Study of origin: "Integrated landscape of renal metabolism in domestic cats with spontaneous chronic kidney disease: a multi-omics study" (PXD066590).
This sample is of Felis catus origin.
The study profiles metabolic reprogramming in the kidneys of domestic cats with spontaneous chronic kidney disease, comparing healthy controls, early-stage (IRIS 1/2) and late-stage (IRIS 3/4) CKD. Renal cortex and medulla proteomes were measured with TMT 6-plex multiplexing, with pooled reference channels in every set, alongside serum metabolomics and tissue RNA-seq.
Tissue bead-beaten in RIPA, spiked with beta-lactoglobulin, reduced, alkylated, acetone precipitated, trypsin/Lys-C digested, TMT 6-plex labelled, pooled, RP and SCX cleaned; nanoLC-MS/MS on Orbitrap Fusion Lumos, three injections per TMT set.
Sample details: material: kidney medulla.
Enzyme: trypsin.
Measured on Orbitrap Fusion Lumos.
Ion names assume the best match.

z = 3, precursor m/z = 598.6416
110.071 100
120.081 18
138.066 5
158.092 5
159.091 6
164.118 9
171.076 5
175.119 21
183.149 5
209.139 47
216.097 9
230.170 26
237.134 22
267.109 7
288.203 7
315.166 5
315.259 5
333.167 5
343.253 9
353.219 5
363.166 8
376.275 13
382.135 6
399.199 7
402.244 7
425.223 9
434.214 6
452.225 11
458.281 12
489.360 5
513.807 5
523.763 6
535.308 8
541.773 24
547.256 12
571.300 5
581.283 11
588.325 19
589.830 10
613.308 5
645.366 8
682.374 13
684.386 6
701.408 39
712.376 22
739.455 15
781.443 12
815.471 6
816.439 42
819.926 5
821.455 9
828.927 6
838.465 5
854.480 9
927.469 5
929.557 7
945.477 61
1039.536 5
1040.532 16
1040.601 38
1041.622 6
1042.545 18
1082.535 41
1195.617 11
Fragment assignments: y1 = 175.119; y2 = 288.203; y3 = 402.244; y4 = 588.325; y5 = 701.408; y6 = 816.439; y7 = 945.477; y8 = 1082.535; y8^2 = 541.773; y9 = 1195.617; y13^2 = 828.927; b2 = 237.134; b4 = 452.225; b6 = 712.376; b7^2 = 425.223; b9^2 = 547.256; y1-NH3 = 158.092; y4-NH3 = 571.300; y5-NH3 = 684.386; y7-H2O = 927.469; y13-H2O^2 = 819.926; b3-H2O = 333.167; b4-H2O = 434.214; b5-H2O = 581.283; a2 = 209.139; internal-NT = 216.097; internal-HE = 267.109; internal-VNT = 315.166; internal-NTF = 363.166; internal-HED = 382.135; immonium H = 110.071; immonium F = 120.081; immonium W = 159.091
Potential peptides:
* HVNTFIHEDIWNIR - 99%
PTMs: none; Bonds covered: 12 of 13; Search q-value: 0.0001; Neutral mass: 1792.903 Da; Order taken from the database: N3-T4